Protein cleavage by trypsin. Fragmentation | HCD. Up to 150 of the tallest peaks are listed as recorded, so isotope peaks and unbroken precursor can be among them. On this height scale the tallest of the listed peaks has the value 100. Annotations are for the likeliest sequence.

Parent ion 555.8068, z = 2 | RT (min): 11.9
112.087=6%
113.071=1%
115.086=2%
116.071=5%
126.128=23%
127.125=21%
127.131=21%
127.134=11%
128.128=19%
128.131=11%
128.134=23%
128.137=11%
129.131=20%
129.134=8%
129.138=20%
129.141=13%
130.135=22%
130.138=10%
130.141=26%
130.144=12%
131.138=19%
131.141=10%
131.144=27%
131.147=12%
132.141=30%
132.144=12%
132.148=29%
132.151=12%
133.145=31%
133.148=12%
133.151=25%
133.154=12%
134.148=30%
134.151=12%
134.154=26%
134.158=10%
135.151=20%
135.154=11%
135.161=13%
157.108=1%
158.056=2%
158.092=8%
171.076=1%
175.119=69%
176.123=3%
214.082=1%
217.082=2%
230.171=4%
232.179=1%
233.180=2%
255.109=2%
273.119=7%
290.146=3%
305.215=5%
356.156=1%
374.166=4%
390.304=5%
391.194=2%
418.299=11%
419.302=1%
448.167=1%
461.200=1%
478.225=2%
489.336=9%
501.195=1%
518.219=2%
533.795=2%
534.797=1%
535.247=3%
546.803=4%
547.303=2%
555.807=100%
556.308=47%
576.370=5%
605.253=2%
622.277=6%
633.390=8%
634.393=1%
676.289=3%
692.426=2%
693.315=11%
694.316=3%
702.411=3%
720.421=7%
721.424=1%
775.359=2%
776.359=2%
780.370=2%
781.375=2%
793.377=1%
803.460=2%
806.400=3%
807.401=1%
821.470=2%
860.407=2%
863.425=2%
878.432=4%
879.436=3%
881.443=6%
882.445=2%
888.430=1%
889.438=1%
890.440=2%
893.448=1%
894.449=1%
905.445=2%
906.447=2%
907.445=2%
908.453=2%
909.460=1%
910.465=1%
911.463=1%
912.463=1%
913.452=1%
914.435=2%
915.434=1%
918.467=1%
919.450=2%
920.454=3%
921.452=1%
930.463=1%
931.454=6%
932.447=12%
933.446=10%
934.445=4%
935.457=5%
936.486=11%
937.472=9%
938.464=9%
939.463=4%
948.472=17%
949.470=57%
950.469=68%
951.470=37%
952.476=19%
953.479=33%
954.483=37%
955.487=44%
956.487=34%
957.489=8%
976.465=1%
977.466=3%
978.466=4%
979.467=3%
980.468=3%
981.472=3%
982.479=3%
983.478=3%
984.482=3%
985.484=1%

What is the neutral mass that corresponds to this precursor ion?
1109.599 Da, the result of (m/z minus 1.00728) times 2.

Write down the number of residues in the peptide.
Peptide length = 8 residues.

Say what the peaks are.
[(112.087, "imm. R-NH3"), (126.128, "tag reporter"), (127.125, "tag reporter"), (127.131, "tag reporter"), (127.134, "tag reporter"), (128.128, "tag reporter"), (128.131, "tag reporter"), (128.134, "tag reporter"), (128.137, "tag reporter"), (129.131, "tag reporter"), (129.134, "tag reporter"), (129.138, "tag reporter"), (129.141, "tag reporter"), (130.135, "tag reporter"), (130.138, "tag reporter"), (130.141, "tag reporter"), (130.144, "tag reporter"), (131.138, "tag reporter"), (131.141, "tag reporter"), (131.144, "tag reporter"), (131.147, "tag reporter"), (132.141, "tag reporter"), (132.144, "tag reporter"), (132.148, "tag reporter"), (132.151, "tag reporter"), (133.145, "tag reporter"), (133.148, "tag reporter"), (133.151, "tag reporter"), (133.154, "tag reporter"), (134.148, "tag reporter"), (134.151, "tag reporter"), (134.154, "tag reporter"), (134.158, "tag reporter"), (135.151, "tag reporter"), (135.154, "tag reporter"), (135.161, "tag reporter"), (157.108, "y(1)-H2O"), (158.092, "y(1)-NH3"), (175.119, "y(1)"), (176.123, "y(1) 13C"), (273.119, "y(2)-NH3"), (290.146, "y(2)"), (305.215, "tag ion"), (374.166, "y(3)-NH3"), (390.304, "a(1)"), (391.194, "y(3)"), (418.299, "b(1)"), (419.302, "b(1) 13C"), (461.200, "y(4)-NH3"), (478.225, "y(4)"), (489.336, "b(2)"), (518.219, "y(5)-NH3"), (535.247, "y(5)"), (546.803, "precursor-H2O^2"), (547.303, "precursor-H2O^2 13C"), (555.807, "precursor^2"), (556.308, "precursor^2 13C"), (576.370, "b(3)"), (605.253, "y(6)-NH3"), (622.277, "y(6)"), (633.390, "b(4)"), (634.393, "b(4) 13C"), (676.289, "y(7)-NH3"), (692.426, "a(5)"), (693.315, "y(7)"), (694.316, "y(7) 13C"), (702.411, "b(5)-H2O"), (720.421, "b(5)"), (721.424, "b(5) 13C"), (803.460, "b(6)-H2O"), (821.470, "b(6)"), (936.486, "b(7)")]

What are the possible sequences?
1) (+304.21)-LASGSTDR	0.99

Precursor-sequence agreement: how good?
Referenced to the computed m/z of 555.8073, the error is -1.0 ppm.

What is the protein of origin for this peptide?
Ribosome biogenesis protein WDR12 (WDR12, Q9GZL7), residues 312 to 319.